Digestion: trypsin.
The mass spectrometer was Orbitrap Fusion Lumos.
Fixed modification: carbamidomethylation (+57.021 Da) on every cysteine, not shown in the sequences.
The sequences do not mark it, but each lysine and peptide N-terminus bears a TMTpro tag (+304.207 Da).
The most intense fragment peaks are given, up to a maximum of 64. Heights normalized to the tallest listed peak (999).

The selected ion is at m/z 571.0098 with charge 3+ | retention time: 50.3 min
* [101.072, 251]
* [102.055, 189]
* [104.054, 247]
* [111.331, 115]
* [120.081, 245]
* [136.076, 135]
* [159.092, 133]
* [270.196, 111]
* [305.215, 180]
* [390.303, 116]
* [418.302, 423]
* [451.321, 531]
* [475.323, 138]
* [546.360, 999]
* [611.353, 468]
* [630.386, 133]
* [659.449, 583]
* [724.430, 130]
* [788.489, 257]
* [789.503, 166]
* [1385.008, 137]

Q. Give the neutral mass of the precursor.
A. Subtract 1.00728 from the m/z and multiply the result by 3: 1710.008 Da.

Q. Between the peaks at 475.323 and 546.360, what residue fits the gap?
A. Observed difference: 71.037. Matching residue: alanine (A). Residue mass: 71.037.

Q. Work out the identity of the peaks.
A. 451.321 (y1) | 611.353 (y2) | 724.430 (y3) | 418.302 (b1) | 475.323 (b2) | 546.360 (b3) | 659.449 (b4) | 788.489 (b5) | 390.303 (a1) | 101.072 (imm(Q)) | 102.055 (imm(E)) | 305.215 (cleaved tag)

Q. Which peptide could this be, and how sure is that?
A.
1. LGALEQALCK, 99%

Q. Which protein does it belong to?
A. Nesprin-1 (Syne1, Q6ZWR6), residues 7336 to 7345.

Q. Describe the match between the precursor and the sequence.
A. Against the calculated m/z of 571.0071, the error is +4.7 ppm.